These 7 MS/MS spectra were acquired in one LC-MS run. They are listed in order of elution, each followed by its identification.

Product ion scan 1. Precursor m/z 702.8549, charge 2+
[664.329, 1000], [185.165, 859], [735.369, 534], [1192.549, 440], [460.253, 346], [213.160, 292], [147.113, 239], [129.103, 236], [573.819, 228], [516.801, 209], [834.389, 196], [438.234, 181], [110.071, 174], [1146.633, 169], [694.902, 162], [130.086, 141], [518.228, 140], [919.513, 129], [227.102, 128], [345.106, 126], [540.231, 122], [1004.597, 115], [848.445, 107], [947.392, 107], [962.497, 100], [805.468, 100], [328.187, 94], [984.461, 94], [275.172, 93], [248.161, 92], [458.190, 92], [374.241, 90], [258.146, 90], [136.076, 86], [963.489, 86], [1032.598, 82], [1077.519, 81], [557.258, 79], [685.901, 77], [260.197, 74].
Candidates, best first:
  LVDDNLAPEYQK (confident)
Mass error: +1.4 ppm
From protein: Ras GTPase-activating-like protein IQGAP2 (IQGAP2, Q13576)
Position in protein: 246-257
Observed mass: 1403.695 Da
Assignments:
- 129.103: y1-H2O
- 130.086: y1-NH3
- 136.076: imm Y
- 147.113: y1
- 185.165: a2
- 213.160: b2
- 227.102: int. PE
- 258.146: y2-NH3
- 275.172: y2
- 328.187: b3
- 345.106: int. DDN
- 438.234: y3
- 458.190: int. DDNL
- 518.228: int. PEYQ
- 540.231: b5-NH3
- 557.258: b5
- 664.329: y5
- 735.369: y6
- 848.445: y7
- 962.497: y8
- 1077.519: y9
- 1192.549: y10

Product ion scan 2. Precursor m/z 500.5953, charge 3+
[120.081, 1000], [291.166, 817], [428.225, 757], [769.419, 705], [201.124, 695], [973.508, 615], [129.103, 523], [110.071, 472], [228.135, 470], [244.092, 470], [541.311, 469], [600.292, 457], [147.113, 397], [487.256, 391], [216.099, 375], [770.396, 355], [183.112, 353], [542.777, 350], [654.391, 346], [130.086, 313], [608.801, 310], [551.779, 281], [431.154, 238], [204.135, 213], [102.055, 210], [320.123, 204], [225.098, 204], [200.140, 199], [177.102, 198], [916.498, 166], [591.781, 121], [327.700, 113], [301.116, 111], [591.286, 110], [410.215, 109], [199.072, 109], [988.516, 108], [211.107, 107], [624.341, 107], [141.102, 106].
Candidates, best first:
  (ac)-KINEGFDLLHSGK (probable)
Mass error: -9.3 ppm
Observed mass: 1498.764 Da
Assignments:
- 102.055: imm E
- 110.071: imm H
- 120.081: imm F
- 129.103: y1-H2O
- 130.086: y1-NH3
- 147.113: y1
- 200.140: int. IN-CO
- 204.135: y2
- 216.099: int. NE-CO
- 225.098: int. HS
- 228.135: int. IN
- 244.092: int. NE
- 291.166: y3
- 301.116: int. NEG
- 320.123: int. GFD
- 327.700: y6++
- 410.215: y4-H2O
- 428.225: y4
- 487.256: y9++
- 541.311: y5
- 542.777: y10-H2O++
- 551.779: y10++
- 600.292: y11-NH3++
- 608.801: y11++
- 654.391: y6
- 769.419: y7
- 973.508: y9

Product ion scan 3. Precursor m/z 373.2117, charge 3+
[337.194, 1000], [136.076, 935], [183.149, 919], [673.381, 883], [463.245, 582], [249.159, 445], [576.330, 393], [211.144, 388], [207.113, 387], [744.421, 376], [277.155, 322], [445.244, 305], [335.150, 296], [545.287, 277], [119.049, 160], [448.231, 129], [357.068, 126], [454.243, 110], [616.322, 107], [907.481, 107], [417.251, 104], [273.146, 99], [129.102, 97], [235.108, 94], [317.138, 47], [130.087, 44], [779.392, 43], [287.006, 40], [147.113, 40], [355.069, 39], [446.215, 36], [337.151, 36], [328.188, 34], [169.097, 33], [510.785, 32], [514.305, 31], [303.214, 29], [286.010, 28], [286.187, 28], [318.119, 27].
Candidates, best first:
  PLYAPLC(cam)RK (confident)
Mass error: +1.7 ppm
From protein: All-trans-retinol dehydrogenase [NAD(+)] ADH4 (ADH4, P08319)
Position in protein: 93-101
Observed mass: 1116.613 Da
Assignments:
- 129.102: y1-H2O
- 130.087: y1-NH3
- 136.076: imm Y
- 147.113: y1
- 169.097: int. AP
- 183.149: a2
- 207.113: int. YA-CO
- 211.144: b2
- 235.108: int. YA
- 249.159: int. LY-CO
- 277.155: int. LY
- 286.187: y2-NH3
- 303.214: y2
- 317.138: int. C(cam)R
- 337.194: y5++
- 417.251: a4
- 445.244: b4
- 446.215: y3-NH3
- 454.243: y7++
- 463.245: y3
- 510.785: y8++
- 576.330: y4
- 673.381: y5
- 744.421: y6
- 907.481: y7

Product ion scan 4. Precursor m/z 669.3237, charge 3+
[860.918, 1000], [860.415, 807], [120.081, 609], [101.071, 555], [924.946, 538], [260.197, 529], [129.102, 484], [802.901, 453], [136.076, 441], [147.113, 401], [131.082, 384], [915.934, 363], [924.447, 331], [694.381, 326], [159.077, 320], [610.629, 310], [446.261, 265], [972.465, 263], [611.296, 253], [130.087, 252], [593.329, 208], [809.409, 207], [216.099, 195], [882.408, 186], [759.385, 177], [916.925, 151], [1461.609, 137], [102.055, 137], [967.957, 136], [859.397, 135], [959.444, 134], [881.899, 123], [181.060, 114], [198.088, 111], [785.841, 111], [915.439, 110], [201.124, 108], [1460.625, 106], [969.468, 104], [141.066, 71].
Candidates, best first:
  ASQN(deam)SFRIEYDTFGELK (confident)
Mass error: +3.2 ppm
From protein: Fumarate hydratase, mitochondrial (FH, P07954)
Position in protein: 45-61
Observed mass: 2004.949 Da
Assignments:
- 101.071: imm Q
- 102.055: imm E
- 120.081: imm F
- 129.102: y1-H2O
- 130.087: y1-NH3
- 131.082: a2
- 136.076: imm Y
- 141.066: b2-H2O
- 147.113: y1
- 159.077: b2
- 198.088: int. SQ-H2O
- 216.099: int. SQ
- 260.197: y2
- 446.261: y4
- 593.329: y5
- 694.381: y6
- 759.385: y12++
- 802.901: y13++
- 809.409: y7
- 860.415: y14++
- 860.918: y14++ iso1
- 915.439: y15-H2O++
- 915.934: y15-NH3++
- 924.447: y15++
- 924.946: y15++ iso1
- 959.444: y16-NH3++
- 967.957: y16++
- 972.465: y8

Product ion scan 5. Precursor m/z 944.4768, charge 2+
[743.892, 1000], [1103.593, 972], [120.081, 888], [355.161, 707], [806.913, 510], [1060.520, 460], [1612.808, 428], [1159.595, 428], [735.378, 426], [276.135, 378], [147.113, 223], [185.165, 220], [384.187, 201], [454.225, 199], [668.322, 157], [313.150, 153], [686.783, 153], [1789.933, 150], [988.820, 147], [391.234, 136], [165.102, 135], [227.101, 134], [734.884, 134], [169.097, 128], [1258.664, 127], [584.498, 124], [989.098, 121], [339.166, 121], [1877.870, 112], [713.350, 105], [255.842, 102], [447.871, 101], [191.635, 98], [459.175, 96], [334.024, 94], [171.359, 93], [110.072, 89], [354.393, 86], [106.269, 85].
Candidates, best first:
  FQPEQVVDPIQTDPFK (probable)
Mass error: -1.3 ppm
From protein: Microtubule-associated protein 4 (MAP4, P27816)
Position in protein: 127-142
Observed mass: 1886.939 Da
Assignments:
- 120.081: imm F
- 147.113: y1
- 276.135: b2
- 355.161: int. QPE
- 391.234: y3
- 668.322: int. PEQVVD
- 735.378: y6
- 806.913: y14++
- 1060.520: y9
- 1159.595: y10
- 1258.664: y11
- 1612.808: y14

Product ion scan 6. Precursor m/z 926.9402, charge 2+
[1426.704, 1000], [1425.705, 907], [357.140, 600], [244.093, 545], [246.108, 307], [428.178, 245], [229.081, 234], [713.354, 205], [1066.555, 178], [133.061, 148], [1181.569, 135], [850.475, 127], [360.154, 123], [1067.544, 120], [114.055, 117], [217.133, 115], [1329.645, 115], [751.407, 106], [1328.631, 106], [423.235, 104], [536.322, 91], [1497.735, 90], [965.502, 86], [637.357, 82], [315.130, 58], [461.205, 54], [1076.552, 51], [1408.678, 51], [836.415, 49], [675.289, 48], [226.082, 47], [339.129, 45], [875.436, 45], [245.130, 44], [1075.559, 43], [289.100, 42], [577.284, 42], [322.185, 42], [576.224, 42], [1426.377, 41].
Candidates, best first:
  (ac)-ADQAPFDTDVNTLTRF (confident)
Mass error: +1.0 ppm
From protein: Fructose-1,6-bisphosphatase 1 (FBP1, P09467)
Position in protein: 2-17
Observed mass: 1851.866 Da
Assignments:
- 114.055: b1
- 217.133: int. PF-CO
- 229.081: b2
- 244.093: int. DQ
- 245.130: int. PF
- 315.130: int. DQA
- 322.185: y2
- 339.129: b3-H2O
- 357.140: b3
- 360.154: int. PFD
- 423.235: y3
- 428.178: b4
- 461.205: int. PFDT
- 536.322: y4
- 637.357: y5
- 713.354: y12++
- 751.407: y6
- 850.475: y7
- 965.502: y8
- 1066.555: y9
- 1181.569: y10
- 1328.631: y11
- 1329.645: y11 iso1
- 1408.678: y12-NH3
- 1425.705: y12
- 1426.704: y12 iso1

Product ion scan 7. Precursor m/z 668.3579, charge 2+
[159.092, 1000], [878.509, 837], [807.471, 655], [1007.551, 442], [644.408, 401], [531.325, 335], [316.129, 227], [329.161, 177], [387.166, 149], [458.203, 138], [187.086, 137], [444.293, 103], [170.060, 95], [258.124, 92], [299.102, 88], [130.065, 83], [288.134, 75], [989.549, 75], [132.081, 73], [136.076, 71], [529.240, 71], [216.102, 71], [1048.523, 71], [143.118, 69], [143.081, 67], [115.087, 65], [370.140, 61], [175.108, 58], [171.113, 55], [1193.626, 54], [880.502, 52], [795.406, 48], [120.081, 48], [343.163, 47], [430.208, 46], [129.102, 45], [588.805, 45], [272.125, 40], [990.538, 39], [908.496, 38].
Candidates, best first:
  AAWEAYLSRLGV (confident)
Mass error: +2.2 ppm
From protein: Uridine 5'-monophosphate synthase (UMPS, P11172)
Position in protein: 469-480
Observed mass: 1334.701 Da
Assignments:
- 115.087: a2
- 136.076: imm Y
- 143.081: b2
- 143.118: int. LG-CO
- 159.092: imm W
- 171.113: int. LG
- 175.108: y2
- 258.124: int. AW
- 288.134: int. WE-CO
- 316.129: int. WE
- 329.161: b3
- 387.166: int. AWE
- 430.208: a4
- 444.293: y4
- 458.203: b4
- 529.240: b5
- 531.325: y5
- 588.805: y10-NH3++
- 644.408: y6
- 807.471: y7
- 878.509: y8
- 989.549: y9-H2O
- 1007.551: y9
- 1048.523: b9
- 1193.626: y10

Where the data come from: Organism(s): Homo sapiens. Sample conditions: method: Q Exactive, LC-MS/MS. Fragmentation technique: HCD.